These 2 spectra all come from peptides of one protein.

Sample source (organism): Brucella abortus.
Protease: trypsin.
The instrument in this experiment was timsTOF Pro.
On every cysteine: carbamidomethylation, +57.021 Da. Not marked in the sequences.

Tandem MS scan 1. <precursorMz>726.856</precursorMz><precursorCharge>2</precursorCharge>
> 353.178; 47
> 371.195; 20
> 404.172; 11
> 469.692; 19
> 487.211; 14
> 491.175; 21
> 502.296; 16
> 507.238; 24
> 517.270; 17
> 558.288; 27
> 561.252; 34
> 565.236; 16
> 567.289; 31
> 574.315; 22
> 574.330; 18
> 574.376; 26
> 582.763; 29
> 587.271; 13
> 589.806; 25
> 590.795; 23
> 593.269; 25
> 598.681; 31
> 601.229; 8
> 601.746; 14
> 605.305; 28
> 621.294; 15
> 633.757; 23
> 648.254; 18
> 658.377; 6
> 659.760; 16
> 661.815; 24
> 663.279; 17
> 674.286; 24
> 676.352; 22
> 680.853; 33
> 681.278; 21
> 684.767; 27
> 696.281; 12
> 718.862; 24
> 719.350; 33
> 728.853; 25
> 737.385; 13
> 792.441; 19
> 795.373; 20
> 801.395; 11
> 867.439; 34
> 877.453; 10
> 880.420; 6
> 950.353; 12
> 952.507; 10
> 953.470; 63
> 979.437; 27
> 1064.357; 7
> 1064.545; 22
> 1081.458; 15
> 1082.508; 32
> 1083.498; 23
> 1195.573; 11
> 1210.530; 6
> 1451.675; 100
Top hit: EQIESQ[Deamidated]YGQITR (0.98)
Fragment assignments: 353.178 b3-H2O; 371.195 b3; 574.330 y5; 587.271 b5; 737.385 y6; 953.470 y8; 1082.508 y9; 1195.573 y10

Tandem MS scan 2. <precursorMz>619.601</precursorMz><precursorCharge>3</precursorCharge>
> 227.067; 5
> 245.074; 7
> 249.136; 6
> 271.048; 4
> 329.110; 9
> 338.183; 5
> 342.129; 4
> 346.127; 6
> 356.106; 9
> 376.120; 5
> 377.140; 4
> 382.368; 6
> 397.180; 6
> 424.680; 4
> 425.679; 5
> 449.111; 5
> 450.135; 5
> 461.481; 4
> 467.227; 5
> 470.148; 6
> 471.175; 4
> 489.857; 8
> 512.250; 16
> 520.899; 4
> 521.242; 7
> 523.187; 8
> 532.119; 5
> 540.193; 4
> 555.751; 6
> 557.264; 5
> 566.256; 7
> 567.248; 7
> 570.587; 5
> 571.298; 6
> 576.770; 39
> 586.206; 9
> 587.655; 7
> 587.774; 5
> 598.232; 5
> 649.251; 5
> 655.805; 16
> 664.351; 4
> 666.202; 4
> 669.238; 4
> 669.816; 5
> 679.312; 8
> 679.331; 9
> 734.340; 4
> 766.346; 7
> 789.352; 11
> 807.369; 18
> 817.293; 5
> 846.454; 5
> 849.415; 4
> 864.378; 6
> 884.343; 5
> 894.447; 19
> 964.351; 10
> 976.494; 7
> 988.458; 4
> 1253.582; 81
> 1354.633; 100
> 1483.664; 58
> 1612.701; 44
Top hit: EDEETTEEAAREEYR (0.99)
Fragment assignments: 227.067 b2-H2O; 245.074 b2; 338.183 y2; 346.127 a3; 356.106 b3-H2O; 467.227 y3; 512.250 y8(2+); 576.770 y9(2+); 586.206 b5-H2O; 864.378 y14(2+); 894.447 y7; 1253.582 y10; 1354.633 y11; 1483.664 y12; 1612.701 y13

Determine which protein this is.
Trigger factor (tig, Q57DK9).

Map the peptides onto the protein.
EQIESQYGQITR (278-289), EDEETTEEAAREEYR (336-350).

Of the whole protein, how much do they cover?
6% of the sequence (27 out of 471 residues).